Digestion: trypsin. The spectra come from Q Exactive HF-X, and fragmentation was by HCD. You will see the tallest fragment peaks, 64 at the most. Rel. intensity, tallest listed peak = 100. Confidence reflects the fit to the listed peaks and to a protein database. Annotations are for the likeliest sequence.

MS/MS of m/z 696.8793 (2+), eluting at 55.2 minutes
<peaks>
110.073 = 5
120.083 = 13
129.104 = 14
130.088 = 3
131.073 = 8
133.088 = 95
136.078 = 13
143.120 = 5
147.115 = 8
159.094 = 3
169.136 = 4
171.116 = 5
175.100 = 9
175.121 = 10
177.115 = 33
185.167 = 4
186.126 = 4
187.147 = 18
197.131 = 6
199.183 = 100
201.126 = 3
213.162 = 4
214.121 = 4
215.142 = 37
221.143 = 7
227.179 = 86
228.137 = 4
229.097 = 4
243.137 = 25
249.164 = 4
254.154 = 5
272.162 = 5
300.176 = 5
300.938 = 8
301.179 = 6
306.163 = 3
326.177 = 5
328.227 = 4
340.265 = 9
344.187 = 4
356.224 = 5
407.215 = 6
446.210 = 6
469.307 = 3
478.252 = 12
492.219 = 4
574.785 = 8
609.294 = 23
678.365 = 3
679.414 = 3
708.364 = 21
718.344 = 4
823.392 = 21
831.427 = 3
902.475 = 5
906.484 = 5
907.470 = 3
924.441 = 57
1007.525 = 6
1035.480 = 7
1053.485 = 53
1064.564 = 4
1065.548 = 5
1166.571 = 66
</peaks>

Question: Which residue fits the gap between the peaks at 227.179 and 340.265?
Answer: That is a gap of 113.086, so it matches leucine or isoleucine (L/I) (residue mass 113.084).

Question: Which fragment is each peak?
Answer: y1 = 175.121, y2 = 306.163, y3 = 407.215, y4 = 478.252, y5 = 609.294, y6 = 708.364, y7 = 823.392, y8 = 924.441, y9 = 1053.485, y10 = 1166.571, b2 = 227.179, b3 = 340.265, b4 = 469.307, y9-H2O = 1035.480, y10-H2O++ = 574.785, a2 = 199.183, internal IE-CO = 215.142, internal IE = 243.137, internal IET-H2O = 326.177, internal IET = 344.187, internal IIE = 356.224

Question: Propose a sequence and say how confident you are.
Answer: {"LIIETDVMATMR": "90%"}

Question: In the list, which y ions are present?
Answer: y1, y2, y3, y4, y5, y6, y7, y8, y9 and y10.

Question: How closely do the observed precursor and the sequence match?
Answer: Compared with the calculated m/z (696.8649), the error amounts to +20.7 ppm.